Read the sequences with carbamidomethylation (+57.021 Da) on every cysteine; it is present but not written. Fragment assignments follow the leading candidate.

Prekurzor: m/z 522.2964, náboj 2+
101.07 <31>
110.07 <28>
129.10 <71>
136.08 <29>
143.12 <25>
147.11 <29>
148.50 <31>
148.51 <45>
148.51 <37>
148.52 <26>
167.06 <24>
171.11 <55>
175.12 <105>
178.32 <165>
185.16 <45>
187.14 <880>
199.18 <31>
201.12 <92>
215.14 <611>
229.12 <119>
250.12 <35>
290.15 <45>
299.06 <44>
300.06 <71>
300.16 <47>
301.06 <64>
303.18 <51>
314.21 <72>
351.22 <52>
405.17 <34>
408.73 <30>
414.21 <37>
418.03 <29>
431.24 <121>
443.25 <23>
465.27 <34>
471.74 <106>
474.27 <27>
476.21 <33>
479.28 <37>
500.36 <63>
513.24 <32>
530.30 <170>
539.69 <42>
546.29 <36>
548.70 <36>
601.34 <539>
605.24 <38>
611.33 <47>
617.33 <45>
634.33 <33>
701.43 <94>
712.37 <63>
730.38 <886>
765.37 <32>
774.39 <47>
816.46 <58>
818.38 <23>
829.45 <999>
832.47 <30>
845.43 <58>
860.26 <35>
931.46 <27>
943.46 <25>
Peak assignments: 175.12 y1 +R, 303.18 y2 +Q, 431.24 y3 +Q, 530.30 y4 +V, 601.34 y5 +A, 730.38 y6 +E, 829.45 y7 +V, 215.14 b2 +TL, 314.21 b3 +V, 443.25 b4 +E, 414.21 y3-NH3, 712.37 y6-H2O, 187.14 a2, 143.12 AV-CO internal, 171.11 AV internal, 201.12 VE-CO internal, 229.12 VE internal, 300.16 VEA internal, 101.07 Q immonium
What it could be: {"TLVEAVQQR": "secure"}
Chemical formula: C44H78N14O15
Mass error: +1.1 ppm
Bonds covered: 7 of 8
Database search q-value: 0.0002
Order taken from the database: T1-L2

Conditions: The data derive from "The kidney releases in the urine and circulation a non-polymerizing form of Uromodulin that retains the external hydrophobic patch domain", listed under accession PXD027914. Sample conditions: organism: Homo sapiens; method: Orbitrap Fusion Lumos, trypsin digest, EThcD. Cleavage enzyme: trypsin. Peptide fragmentation: HCD.